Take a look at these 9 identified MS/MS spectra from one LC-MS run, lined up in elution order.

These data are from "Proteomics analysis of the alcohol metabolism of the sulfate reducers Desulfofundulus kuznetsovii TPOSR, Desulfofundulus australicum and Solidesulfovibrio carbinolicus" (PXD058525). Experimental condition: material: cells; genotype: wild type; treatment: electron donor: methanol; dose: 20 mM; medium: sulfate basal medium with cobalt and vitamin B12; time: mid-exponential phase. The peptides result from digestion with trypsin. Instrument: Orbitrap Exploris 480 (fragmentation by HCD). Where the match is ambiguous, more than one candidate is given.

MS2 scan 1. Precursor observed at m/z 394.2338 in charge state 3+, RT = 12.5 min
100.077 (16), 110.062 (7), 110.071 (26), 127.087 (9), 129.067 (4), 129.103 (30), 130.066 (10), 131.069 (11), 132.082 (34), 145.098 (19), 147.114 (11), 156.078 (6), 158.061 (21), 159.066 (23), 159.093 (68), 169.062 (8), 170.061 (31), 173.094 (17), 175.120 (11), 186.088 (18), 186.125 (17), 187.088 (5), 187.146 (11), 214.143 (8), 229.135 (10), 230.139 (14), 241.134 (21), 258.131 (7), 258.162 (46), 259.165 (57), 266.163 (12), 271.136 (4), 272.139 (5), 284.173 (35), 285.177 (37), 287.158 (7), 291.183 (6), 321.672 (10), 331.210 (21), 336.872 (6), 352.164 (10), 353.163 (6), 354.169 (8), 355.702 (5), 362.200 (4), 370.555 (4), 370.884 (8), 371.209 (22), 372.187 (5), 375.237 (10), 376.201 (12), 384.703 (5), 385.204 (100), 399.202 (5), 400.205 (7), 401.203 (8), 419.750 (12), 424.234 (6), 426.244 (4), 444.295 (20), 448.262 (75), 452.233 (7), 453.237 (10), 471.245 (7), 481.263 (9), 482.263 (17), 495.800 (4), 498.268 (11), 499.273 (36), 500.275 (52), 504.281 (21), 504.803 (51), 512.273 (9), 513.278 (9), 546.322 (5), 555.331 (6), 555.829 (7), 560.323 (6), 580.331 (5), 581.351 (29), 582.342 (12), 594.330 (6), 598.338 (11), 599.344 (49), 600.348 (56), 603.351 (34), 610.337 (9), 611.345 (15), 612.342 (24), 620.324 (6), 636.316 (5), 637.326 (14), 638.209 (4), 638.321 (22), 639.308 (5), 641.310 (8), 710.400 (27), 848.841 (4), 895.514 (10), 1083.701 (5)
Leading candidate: ATLGKEHLGVR
Estimated confidence: 99%
Modified residues: none | Calculated mass: 1179.6724 Da | Mass error: +6.1 ppm | Backbone bonds with an ion: 9 of 10 | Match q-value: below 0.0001
Matched peaks: Imm-H 110.071, a2 145.098, b2 173.094, y1 175.120, y5^2 291.183, y3 331.210, y9^3 336.872, y6^2 355.702, y10^3 370.555, y7^2 419.750, y4 444.295, y8^2 448.262, y9-H2O^2 495.800, y9^2 504.803, y10-H2O^2 546.322, y10^2 555.331, y10^2 13C 555.829, y5 581.351, y6 710.400, y8 895.514

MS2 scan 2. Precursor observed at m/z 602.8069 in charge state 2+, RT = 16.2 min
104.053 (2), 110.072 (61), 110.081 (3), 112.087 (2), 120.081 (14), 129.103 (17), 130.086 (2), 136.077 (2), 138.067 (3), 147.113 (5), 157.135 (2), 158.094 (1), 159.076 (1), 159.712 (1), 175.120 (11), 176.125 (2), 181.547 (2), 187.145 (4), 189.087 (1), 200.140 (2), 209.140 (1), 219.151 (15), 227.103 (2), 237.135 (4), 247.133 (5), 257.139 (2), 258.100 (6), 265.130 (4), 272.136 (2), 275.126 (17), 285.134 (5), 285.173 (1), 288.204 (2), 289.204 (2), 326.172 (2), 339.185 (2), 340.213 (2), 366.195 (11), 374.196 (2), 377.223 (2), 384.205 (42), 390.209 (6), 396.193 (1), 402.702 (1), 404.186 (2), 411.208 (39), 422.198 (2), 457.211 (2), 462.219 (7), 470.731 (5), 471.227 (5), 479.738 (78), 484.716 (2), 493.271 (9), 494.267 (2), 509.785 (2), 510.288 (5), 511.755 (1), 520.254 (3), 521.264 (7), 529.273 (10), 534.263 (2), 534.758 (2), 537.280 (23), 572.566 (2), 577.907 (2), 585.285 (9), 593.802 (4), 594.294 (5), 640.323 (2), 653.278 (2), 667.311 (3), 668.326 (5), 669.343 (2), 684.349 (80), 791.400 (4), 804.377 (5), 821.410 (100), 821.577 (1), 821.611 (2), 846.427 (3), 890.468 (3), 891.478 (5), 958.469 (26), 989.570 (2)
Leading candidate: FVHHFFTNR
Estimated confidence: 99%
Modified residues: none | Calculated mass: 1203.5938 Da | Mass error: +4.6 ppm | Backbone bonds with an ion: 7 of 8 | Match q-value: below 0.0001
Matched peaks: Imm-H 110.072, Imm-R-NH3 112.087, Imm-F 120.081, y1-NH3 158.094, y1 175.120, internal-VH-CO 209.140, a2 219.151, internal-VH 237.135, internal-HH-CO 247.133, internal-HF-CO 257.139, y2-NH3 272.136, internal-HH 275.126, internal-HF 285.134, b3-H2O 366.195, internal-VHH 374.196, b3 384.205, y3 390.209, internal-FFT 396.193, y6^2 411.208, internal-HHF 422.198, y7-H2O^2 470.731, y7-NH3^2 471.227, y7^2 479.738, a4 493.271, y4-NH3 520.254, b4 521.264, y8^2 529.273, y4 537.280, precursor-H2O^2 593.802, precursor-NH3^2 594.294, y5 684.349, y6-NH3 804.377, y6 821.410, y7 958.469

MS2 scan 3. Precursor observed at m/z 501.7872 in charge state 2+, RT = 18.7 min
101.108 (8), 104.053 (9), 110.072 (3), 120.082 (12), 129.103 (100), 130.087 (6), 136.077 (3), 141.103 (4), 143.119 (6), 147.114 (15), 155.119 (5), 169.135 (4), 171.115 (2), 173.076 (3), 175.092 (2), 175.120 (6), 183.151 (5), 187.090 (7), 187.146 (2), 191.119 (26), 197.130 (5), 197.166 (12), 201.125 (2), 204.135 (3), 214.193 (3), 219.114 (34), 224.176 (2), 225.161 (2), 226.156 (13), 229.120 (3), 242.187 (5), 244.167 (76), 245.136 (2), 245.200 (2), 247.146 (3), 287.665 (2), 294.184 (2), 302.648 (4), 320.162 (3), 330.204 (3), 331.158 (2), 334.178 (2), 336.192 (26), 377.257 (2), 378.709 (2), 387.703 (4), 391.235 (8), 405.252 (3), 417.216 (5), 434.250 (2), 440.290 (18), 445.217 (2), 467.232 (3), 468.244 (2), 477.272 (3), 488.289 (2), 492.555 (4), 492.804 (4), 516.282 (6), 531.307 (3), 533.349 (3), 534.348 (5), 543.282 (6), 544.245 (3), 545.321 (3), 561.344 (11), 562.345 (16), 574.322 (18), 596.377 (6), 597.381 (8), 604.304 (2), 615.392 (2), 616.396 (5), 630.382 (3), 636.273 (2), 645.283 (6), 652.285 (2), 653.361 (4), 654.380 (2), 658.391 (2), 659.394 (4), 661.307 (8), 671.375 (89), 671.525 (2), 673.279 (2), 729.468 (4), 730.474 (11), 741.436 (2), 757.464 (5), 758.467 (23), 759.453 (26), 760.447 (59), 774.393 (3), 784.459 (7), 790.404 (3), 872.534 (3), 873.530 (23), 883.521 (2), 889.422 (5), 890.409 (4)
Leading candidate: AFIPPTTAGK
Estimated confidence: 99%
Modified residues: none | Calculated mass: 1001.5546 Da | Mass error: +5.2 ppm | Backbone bonds with an ion: 6 of 9 | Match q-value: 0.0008
Matched peaks: Imm-K 101.108, Imm-F 120.082, y1-H2O 129.103, y1-NH3 130.087, y1 147.114, a2 191.119, y2 204.135, b2 219.114, y6^2 287.665, y7^2 336.192, y5 477.272, y6 574.322, y7-H2O 653.361, y7 671.375, y8 784.459
Apparently also in the isolation window: KIYGVPVPK (2+, m/z 500.82): b2 242.187, y2 244.167, b3 405.252, y4 440.290, b5 561.344, y6 596.377, b6 658.391, b7 757.464, y8 872.534

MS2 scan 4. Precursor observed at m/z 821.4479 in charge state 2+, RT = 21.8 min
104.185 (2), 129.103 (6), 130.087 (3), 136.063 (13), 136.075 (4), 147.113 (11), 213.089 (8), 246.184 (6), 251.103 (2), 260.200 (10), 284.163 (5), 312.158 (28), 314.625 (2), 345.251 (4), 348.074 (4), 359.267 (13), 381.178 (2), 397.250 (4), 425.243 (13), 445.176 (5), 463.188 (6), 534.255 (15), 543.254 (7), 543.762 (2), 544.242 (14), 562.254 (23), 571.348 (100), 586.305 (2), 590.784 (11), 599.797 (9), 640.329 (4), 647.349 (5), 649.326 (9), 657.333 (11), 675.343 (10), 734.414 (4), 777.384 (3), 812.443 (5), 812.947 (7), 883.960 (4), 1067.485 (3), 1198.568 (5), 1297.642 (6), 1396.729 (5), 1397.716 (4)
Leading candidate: QGEPSRDDVTLVVVK
Estimated confidence: 90%
Modified residues: none | Calculated mass: 1640.8733 Da | Mass error: +4.8 ppm | Backbone bonds with an ion: 5 of 14 | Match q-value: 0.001
Matched peaks: y1-H2O 129.103, y1-NH3 130.087, y1 147.113, y2 246.184, y3 345.251, b10^2 543.254, b11-H2O^2 590.784, b11^2 599.797, b12-H2O^2 640.329, b12^2 649.326, precursor-H2O^2 812.443, precursor-NH3^2 812.947, b10-H2O 1067.485, b11 1198.568, b12 1297.642, b13 1396.729

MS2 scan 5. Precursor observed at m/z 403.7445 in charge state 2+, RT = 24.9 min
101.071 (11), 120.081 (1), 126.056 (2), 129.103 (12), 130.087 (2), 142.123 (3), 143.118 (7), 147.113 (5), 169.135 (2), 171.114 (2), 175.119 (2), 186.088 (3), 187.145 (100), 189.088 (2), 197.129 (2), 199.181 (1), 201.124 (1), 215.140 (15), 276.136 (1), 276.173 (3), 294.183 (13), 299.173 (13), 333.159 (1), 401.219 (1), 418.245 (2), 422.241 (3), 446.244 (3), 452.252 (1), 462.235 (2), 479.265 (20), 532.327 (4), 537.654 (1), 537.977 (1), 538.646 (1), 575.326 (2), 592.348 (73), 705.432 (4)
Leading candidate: TILGQFK
Estimated confidence: 99%
Modified residues: none | Calculated mass: 805.4698 Da | Mass error: +5.8 ppm | Backbone bonds with an ion: 6 of 6 | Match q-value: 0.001
Matched peaks: Imm-Q 101.071, Imm-F 120.081, y1-H2O 129.103, y1-NH3 130.087, internal-LG-CO 143.118, y1 147.113, internal-LG 171.114, internal-GQ 186.088, a2 187.145, b2-H2O 197.129, b2 215.140, internal-QF 276.136, y2-H2O 276.173, y2 294.183, internal-LGQ 299.173, internal-GQF 333.159, y3 422.241, internal-LGQF 446.244, y4-NH3 462.235, y4 479.265, y5-NH3 575.326, y5 592.348, y6 705.432

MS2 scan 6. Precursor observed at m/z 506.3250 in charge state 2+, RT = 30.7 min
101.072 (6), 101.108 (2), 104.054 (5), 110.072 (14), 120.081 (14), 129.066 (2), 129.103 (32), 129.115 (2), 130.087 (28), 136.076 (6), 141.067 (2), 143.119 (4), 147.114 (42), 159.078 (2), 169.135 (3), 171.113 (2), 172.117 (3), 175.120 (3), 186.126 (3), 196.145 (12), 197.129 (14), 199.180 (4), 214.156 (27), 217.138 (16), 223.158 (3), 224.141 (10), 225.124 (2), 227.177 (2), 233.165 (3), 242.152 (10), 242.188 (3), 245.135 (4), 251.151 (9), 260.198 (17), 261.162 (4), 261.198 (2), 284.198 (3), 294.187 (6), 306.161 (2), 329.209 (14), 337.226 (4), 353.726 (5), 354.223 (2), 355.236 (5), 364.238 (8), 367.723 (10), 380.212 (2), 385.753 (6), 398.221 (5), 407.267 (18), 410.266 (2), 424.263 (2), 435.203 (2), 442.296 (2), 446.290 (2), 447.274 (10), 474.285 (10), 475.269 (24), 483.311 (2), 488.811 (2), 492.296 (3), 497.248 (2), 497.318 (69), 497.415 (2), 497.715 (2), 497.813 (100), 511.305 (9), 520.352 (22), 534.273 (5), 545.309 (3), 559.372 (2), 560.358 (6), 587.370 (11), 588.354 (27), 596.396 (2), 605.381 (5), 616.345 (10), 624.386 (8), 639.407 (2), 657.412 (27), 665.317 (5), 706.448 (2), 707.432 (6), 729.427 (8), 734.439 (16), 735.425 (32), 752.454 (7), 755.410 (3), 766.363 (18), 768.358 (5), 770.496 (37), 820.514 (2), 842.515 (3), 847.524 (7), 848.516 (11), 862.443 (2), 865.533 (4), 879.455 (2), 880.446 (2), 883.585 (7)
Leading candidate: QLLHLFLK
Estimated confidence: 99%
Modified residues: none | Calculated mass: 1010.6277 Da | Mass error: +7.7 ppm | Backbone bonds with an ion: 7 of 7 | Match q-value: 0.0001
Matched peaks: a1 101.072, Imm-K 101.108, Imm-H 110.072, Imm-F 120.081, y1-H2O 129.103, y1-NH3 130.087, y1 147.114, internal-LL-CO 199.180, a2 214.156, internal-LH-CO 223.158, b2-H2O 224.141, b2-NH3 225.124, internal-LL 227.177, internal-LF-CO 233.165, b2 242.152, y2-H2O 242.188, internal-LH 251.151, y2 260.198, internal-LF 261.162, b5-H2O^2 294.187, y5^2 329.209, b3-H2O 337.226, b3 355.236, internal-LLH 364.238, b6-H2O^2 367.723, y6^2 385.753, internal-HLF 398.221, y3 407.267, b7-H2O^2 424.263, y7^2 442.296, b4-H2O 474.285, b4-NH3 475.269, b4 492.296, precursor-H2O^2 497.318, precursor-NH3^2 497.813, internal-LHLF 511.305, y4 520.352, b5-H2O 587.370, b5-NH3 588.354, b5 605.381, y5 657.412, b6-H2O 734.439, b6-NH3 735.425, b6 752.454, y6 770.496, b7-H2O 847.524, b7-NH3 848.516, b7 865.533, y7 883.585
Apparently also in the isolation window: GLLLAQELR (2+, m/z 506.81): b2 171.113, y1 175.120, b3 284.198, y4 545.309, y5 616.345, y6 729.427, y7 842.515

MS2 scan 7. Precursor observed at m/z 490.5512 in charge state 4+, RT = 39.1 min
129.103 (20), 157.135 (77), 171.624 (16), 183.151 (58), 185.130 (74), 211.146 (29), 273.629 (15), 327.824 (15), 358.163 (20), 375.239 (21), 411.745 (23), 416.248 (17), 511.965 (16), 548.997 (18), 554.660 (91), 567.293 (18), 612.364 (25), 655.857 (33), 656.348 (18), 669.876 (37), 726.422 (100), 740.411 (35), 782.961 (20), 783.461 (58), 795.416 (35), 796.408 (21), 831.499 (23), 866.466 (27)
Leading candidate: ALLPILDELLKAKEQHK
Estimated confidence: 90%
Modified residues: none | Calculated mass: 1958.1564 Da | Mass error: +9.8 ppm | Backbone bonds with an ion: 7 of 16 | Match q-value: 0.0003
Matched peaks: y1-H2O 129.103, a2 157.135, internal-LP-CO 183.151, b2 185.130, internal-LP 211.146, internal-LDE 358.163, y14^4 416.248, y14^3 554.660, y10^2 612.364, y11^2 669.876, y12^2 726.422, y6 740.411, y13^2 782.961, y14^2 831.499

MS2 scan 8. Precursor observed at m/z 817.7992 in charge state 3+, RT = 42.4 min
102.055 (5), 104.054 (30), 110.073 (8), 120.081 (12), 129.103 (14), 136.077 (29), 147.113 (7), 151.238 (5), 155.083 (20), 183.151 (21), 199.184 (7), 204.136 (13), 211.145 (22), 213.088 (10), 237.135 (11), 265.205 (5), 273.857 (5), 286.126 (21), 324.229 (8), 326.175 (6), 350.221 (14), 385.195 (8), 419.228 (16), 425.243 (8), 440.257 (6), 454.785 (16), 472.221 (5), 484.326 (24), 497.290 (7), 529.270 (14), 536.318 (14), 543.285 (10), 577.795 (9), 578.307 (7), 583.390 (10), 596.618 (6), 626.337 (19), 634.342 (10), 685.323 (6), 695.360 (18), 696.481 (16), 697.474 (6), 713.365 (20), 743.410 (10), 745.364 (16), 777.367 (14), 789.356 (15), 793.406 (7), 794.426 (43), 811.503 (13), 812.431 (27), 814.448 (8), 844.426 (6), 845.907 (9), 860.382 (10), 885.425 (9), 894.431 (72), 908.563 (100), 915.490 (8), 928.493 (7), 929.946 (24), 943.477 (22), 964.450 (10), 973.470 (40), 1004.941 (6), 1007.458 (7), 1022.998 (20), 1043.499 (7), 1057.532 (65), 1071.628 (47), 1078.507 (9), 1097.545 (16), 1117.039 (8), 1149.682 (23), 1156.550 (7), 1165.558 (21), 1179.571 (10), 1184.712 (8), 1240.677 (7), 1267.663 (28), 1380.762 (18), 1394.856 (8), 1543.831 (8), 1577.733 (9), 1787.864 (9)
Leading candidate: RTDGISIAGGEPLIYPDIVPLVR
Estimated confidence: 99%
Modified residues: none | Calculated mass: 2450.3533 Da | Mass error: +9.2 ppm | Backbone bonds with an ion: 13 of 22 | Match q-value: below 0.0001
Matched peaks: Imm-E 102.055, Imm-Y 136.077, internal-PLI 324.229, internal-PDI 326.175, internal-PDIV 425.243, y8^2 454.785, y4 484.326, b11^2 529.270, y9^2 536.318, b5 543.285, b12^2 577.795, y5 583.390, b13^2 634.342, y6 696.481, b7 743.410, y7 811.503, b16-NH3^2 812.431, b8 814.448, y8 908.563, b10 928.493, b11 1057.532, y9 1071.628, y10 1184.712, b13 1267.663, b14 1380.762, y12 1394.856, b15 1543.831

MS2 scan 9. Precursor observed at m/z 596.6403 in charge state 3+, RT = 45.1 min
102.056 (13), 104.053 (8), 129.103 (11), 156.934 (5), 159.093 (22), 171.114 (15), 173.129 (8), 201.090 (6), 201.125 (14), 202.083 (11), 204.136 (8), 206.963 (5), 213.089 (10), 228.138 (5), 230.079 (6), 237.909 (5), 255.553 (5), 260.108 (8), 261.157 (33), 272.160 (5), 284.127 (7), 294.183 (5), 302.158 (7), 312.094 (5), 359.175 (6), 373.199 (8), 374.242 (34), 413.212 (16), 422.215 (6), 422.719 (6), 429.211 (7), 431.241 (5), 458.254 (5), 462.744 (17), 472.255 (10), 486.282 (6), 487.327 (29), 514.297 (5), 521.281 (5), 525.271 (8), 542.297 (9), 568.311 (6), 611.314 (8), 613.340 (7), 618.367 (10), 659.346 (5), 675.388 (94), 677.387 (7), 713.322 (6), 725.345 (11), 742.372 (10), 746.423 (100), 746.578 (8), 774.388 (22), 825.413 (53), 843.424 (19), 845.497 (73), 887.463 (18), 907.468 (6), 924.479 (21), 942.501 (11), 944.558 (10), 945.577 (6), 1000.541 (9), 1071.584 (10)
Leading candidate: NDWTSLALIDLDHFK
Estimated confidence: 90%
Modified residues: none | Calculated mass: 1786.8890 Da | Mass error: +5.6 ppm | Backbone bonds with an ion: 9 of 14 | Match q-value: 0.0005
Matched peaks: y1-H2O 129.103, Imm-W 159.093, a2 202.083, b2 230.079, y2 294.183, y3 431.241, y12^3 458.254, y5 659.346, y6 774.388, y7 887.463, y8 1000.541, y9 1071.584
Apparently also in the isolation window: LGGNSLAETVVAGMIIGGK (3+, m/z 596.33): b2 171.114, y2 204.136, y3 261.157, y4 374.242, b5 429.211, y5 487.327, b6 542.297, y6 618.367, y7 675.388, b8 742.372, y8 746.423, b9 843.424, y9 845.497, y10 944.558